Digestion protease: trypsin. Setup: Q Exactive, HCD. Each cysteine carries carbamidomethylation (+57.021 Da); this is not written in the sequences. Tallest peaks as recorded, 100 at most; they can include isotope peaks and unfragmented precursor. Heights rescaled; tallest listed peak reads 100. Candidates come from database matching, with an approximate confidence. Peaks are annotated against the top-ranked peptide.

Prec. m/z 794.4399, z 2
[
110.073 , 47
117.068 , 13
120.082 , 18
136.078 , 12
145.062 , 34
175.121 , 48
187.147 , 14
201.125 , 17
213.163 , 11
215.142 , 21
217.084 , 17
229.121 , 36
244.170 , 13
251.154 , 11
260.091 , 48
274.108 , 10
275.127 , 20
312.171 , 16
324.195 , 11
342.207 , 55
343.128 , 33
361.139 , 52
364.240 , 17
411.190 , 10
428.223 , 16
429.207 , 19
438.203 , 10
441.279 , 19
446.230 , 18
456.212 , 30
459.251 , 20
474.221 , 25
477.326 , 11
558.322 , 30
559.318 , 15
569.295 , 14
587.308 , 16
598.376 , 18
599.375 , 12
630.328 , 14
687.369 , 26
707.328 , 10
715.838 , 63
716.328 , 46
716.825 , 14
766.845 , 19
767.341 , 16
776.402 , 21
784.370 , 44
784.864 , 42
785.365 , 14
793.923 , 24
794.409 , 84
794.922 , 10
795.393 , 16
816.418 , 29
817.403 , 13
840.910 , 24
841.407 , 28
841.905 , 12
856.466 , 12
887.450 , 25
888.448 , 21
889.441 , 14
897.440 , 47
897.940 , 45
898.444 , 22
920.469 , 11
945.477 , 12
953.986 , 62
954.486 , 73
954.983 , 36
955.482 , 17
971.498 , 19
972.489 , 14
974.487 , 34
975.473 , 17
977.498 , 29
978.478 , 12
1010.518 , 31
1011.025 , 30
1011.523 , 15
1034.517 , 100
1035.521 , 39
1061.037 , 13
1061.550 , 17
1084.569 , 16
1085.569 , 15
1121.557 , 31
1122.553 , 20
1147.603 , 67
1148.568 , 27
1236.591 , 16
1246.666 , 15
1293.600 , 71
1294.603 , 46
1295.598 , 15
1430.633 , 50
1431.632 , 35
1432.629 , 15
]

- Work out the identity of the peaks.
  175.121 = y1+ +R, 920.469 = y10+, 977.498 = y11+ +G, 1034.517 = y12+ +G, 1147.603 = y13+ +L, 1246.666 = y14+ +V, 229.121 = b2+ +EV, 342.207 = b3+ +L, 441.279 = b4+ +V, 324.195 = b3-H2O+, 201.125 = a2+, 1035.521 = y12+ iso1

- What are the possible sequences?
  {"EVLVLGGGSGGITMAAR": "99%"}

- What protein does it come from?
  Sulfide:quinone oxidoreductase, mitochondrial (SQOR, Q9Y6N5), residues 45 to 61.

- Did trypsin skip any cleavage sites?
  None were missed.

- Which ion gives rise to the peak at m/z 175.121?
  That peak, m/z 175.121, is y1+: the last residue (R), charge 1+.

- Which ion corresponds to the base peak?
  m/z 1034.517 represents y12+, namely the last 12 residues (GGGSGGITMAAR), charge 1+.